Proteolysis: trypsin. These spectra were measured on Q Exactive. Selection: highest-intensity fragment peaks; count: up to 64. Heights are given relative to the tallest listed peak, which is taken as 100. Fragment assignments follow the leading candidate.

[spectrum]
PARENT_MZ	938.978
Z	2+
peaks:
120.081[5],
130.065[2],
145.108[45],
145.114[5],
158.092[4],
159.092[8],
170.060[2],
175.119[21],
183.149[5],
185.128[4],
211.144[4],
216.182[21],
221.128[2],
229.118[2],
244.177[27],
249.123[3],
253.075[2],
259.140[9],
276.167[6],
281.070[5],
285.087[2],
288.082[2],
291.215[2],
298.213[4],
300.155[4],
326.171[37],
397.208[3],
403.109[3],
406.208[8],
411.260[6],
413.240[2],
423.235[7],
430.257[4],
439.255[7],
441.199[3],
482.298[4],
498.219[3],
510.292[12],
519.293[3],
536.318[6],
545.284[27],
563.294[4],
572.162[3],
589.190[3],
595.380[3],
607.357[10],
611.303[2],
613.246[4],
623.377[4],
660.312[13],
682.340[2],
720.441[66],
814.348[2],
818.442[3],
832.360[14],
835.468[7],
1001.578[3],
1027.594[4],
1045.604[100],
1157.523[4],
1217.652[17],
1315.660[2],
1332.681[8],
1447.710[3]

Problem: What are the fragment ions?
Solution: 175.119 y1+ | 276.167 y2+ | 423.235 y3+ | 536.318 y4+ | 607.357 y5+ | 720.441 y6+ | 835.468 y7+ | 1045.604 y9+ | 1217.652 y11+ | 1332.681 y12+ | 1447.710 y13+ | 244.177 b1+ | 430.257 b2+ | 545.284 b3+ | 660.312 b4+ | 832.360 b6+ | 1157.523 b9+ | 158.092 y1-NH3+ | 259.140 y2-NH3+ | 406.208 y3-NH3+ | 519.293 y4-NH3+ | 818.442 y7-NH3+ | 1027.594 y9-H2O+ | 1315.660 y12-NH3+ | 814.348 b6-H2O+ | 216.182 a1+ | 183.149 internal PL-CO | 185.128 internal IA | 211.144 internal PL | 221.128 internal FT-CO | 229.118 internal LD | 249.123 internal FT | 288.082 internal DN[+0.9840]G | 298.213 internal IAL | 300.155 internal DIA | 326.171 internal DPL | 403.109 internal DN[+0.9840]GD | 413.240 internal LDIA | 439.255 internal PLDI | 441.199 internal DPLD | 510.292 internal PLDIA | 623.377 internal PLDIAL | 120.081 imm F | 159.092 imm W | 145.108 cleaved tag

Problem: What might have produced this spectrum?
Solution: [+144.1021]-VWDN[+0.9840]GDPLDIALFTR, probability 99%

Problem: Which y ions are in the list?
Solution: y1, y2, y3, y4, y5, y6, y7, y9, y11, y12 and y13.

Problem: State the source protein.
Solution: Flavin-containing monooxygenase (Gm4846, B2RWH8), residues 225 to 239.

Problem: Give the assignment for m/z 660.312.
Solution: The peak at m/z 660.312 is b4+: the first 4 residues (VWDN), charge 1+.